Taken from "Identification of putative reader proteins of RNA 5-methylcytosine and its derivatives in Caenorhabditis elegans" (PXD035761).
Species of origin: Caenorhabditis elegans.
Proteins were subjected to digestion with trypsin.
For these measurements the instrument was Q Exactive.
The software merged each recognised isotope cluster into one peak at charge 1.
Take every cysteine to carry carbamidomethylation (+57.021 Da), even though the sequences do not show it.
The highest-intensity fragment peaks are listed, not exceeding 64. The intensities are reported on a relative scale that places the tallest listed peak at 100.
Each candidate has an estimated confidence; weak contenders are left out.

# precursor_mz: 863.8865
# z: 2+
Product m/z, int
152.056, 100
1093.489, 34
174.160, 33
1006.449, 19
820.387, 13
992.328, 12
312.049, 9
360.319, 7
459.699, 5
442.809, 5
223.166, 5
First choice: LDSGNFSWAS[+27.9949]EQTTR
Reliability: speculative
Runners-up: LDSGNFSWASEQT[+27.9949]TR (speculative); LDSGNFSWASEQTT[+27.9949]R (speculative)
Too few site-determining ions to place the modification firmly.
Precursor neutral mass: 1725.758 Da
Interpreted peaks, assuming the first: y_7 (820.387), y_8 (1006.449), y_9 (1093.489)